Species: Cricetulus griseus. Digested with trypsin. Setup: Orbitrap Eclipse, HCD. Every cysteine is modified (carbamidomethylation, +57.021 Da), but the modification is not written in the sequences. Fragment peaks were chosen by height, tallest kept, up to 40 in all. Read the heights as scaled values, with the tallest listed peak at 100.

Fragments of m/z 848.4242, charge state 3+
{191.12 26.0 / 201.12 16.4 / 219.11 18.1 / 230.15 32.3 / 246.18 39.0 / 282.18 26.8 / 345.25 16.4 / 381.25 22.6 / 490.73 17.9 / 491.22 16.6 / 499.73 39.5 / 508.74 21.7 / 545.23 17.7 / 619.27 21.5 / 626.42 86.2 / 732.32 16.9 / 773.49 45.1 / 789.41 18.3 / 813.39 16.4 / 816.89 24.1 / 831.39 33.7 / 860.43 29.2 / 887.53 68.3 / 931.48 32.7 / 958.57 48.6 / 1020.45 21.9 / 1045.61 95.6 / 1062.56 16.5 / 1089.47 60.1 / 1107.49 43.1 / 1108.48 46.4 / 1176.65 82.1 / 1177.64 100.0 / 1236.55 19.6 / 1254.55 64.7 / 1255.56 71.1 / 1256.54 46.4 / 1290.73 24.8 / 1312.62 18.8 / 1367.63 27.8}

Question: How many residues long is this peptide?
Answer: Number of residues: 23.

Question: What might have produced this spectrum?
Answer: AFTKPEDACSFIMSANFPALVVK [confident, 99%]

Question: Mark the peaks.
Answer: 191.12 is a2+, 219.11 is b2+, 230.15 is int. TK, 246.18 is y2+, 282.18 is int. PAL, 345.25 is y3+, 381.25 is int. PALV, 545.23 is b10-H2O++, 619.27 is b11-NH3++, 626.42 is y6+, 773.49 is y7+, 887.53 is y8+, 958.57 is y9+, 1020.45 is b9+, 1045.61 is y10+, 1089.47 is b10-H2O+, 1107.49 is b10+, 1108.48 is b10+ isotope, 1176.65 is y11+, 1177.64 is y11+ isotope, 1236.55 is b11-H2O+, 1254.55 is b11+, 1255.56 is b11+ isotope, 1367.63 is b12+

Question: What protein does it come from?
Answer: Trifunctional purine biosynthetic protein adenosine-3 (Gart, G3GT56), residues 126 to 148 (not unique: other genes encoding it, 1).

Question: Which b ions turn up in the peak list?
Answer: b2, b9, b10, b11 and b12.

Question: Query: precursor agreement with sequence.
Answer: By calculation the m/z is 848.4273, which means an error of -3.6 ppm.

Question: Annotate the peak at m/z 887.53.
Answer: The ion at m/z 887.53 is y8+, corresponding to the last 8 residues (NFPALVVK), charge 1+.